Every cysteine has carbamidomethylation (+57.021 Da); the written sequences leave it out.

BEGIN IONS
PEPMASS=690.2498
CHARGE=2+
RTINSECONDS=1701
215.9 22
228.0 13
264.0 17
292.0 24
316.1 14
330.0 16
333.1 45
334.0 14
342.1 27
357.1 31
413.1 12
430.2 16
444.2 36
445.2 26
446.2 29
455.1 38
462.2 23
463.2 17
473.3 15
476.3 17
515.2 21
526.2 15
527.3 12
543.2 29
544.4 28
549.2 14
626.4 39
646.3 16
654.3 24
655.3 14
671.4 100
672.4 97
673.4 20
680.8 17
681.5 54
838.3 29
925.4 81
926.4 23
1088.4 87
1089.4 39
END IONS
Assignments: y9+ 1088.4 | y8+ 925.4 | precursor-H2O++ 681.5 | y9+ isotope 1089.4 | b3+ 455.1 | y7+ 838.3 | b2+ 292.0 | y8+ isotope 926.4 | a2+ 264.0 | y4-H2O+ 430.2 | y5+ 549.2
Suggested sequence: CMYSCETEDGK (fair)

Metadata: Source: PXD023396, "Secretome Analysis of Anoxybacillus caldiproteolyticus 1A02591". Sample: Thermaerobacillus caldiproteolyticus. Sample details: strain: 1A02591; material: culture supernatant (secretome); medium: casein medium (0.3% casein, 0.2% yeast extract, artificial seawater, pH 7.5); time: 12 h growth at 55°C; extract: TCA/acetone precipitated proteins, trypsin digest; genome: JAEILW000000000. The peptides result from digestion with trypsin. Tandem mass spectra were obtained on LTQ Orbitrap Elite by means of CID fragmentation. Low-resolution MS/MS; allow 0.5 m/z on fragment masses.